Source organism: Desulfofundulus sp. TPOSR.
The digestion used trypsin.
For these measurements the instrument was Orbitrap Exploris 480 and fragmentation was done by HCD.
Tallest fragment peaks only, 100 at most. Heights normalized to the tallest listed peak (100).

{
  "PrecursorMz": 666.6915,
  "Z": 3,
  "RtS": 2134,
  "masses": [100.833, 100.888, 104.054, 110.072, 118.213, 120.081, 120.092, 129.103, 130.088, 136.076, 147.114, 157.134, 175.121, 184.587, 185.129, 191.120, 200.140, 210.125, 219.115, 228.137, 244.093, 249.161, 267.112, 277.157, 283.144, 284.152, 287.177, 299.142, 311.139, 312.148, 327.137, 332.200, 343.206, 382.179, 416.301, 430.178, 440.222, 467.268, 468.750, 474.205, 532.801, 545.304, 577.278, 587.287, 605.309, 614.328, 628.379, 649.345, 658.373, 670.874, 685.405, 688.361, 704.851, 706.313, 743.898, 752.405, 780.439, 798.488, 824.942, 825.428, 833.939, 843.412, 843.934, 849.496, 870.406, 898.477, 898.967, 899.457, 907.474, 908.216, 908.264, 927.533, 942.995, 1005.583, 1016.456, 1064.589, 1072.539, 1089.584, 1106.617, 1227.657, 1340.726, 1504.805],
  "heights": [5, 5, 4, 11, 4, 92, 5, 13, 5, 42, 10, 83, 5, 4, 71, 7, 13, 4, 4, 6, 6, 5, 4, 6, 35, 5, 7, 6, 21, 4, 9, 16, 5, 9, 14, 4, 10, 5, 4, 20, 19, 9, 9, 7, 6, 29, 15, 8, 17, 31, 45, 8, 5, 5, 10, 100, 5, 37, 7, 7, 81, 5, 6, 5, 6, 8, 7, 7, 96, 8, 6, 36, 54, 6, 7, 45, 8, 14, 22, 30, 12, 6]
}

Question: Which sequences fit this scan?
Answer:
#1 LAFYYLYHELGPDRIK, confident, 99%

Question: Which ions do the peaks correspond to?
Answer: 147.114: y1; 416.301: y3; 628.379: y5; 685.405: y6; 343.206: y6^2; 798.488: y7; 927.533: y8; 1064.589: y9; 532.801: y9^2; 1227.657: y10; 614.328: y10^2; 670.874: y11^2; 752.405: y12^2; 833.939: y13^2; 907.474: y14^2; 942.995: y15^2; 185.129: b2; 332.200: b3; 129.103: y1-H2O; 130.088: y1-NH3; 200.140: y3-NH3^2; 743.898: y12-NH3^2; 824.942: y13-H2O^2; 825.428: y13-NH3^2; 898.477: y14-H2O^2; 898.967: y14-NH3^2; 157.134: a2; 191.120: internal AF-CO; 219.115: internal AF; 249.161: internal YL-CO; 267.112: internal HE; 277.157: internal YL; 283.144: internal FY-CO; 299.142: internal YY-CO; 311.139: internal FY; 327.137: internal YY; 382.179: internal AFY; 430.178: internal YHE; 440.222: internal YYL; 474.205: internal FYY; 577.278: internal YLYH; 587.287: internal FYYL; 110.072: immonium H; 120.081: immonium F; 136.076: immonium Y

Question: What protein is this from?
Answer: Heterodisulfide reductase (GFC01_12475, A0A6N7ISK2, Desulfofundulus thermobenzoicus), residues 121 to 136.